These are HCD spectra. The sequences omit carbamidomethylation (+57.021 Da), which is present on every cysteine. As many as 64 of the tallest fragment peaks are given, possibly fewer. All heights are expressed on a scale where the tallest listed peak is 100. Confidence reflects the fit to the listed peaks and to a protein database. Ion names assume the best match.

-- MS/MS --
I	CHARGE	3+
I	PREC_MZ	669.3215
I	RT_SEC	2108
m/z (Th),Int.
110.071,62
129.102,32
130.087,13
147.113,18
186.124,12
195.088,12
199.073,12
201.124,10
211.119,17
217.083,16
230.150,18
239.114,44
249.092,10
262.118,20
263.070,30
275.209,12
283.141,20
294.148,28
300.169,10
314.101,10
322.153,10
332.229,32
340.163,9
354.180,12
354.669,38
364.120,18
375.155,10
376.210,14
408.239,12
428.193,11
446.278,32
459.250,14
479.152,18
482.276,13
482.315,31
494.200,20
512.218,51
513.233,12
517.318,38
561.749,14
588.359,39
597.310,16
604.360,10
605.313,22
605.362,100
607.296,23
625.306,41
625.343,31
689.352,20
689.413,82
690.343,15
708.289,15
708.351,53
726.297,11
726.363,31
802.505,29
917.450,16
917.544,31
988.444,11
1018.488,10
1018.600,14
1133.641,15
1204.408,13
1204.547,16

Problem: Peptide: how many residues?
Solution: It has 19 residues.

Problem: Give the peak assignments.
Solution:
H immonium 110.071
b5 512.218
b2 239.114
b6 625.306
y6 588.359
y5 517.318
b7-H2O^2 354.669
y1-H2O 129.102
y3 332.229
y4 446.278
b6-H2O 607.296
b5-H2O 494.200
int TM[+15.9949]D 364.120
y1 147.113
a2 211.119
y9^2 459.250
y1-NH3 130.087
y2 275.209
b8-H2O^2 428.193
int NGK 300.169
int TTGD 375.155
b3-H2O 322.153
b3 340.163

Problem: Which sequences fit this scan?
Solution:
- HTTGDLTM[+15.9949]DTDLTAANGKK [confident]

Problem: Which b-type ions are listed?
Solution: b2, b3, b5 and b6.

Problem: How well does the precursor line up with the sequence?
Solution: +0.2 ppm, based on a calculated m/z of 669.3214.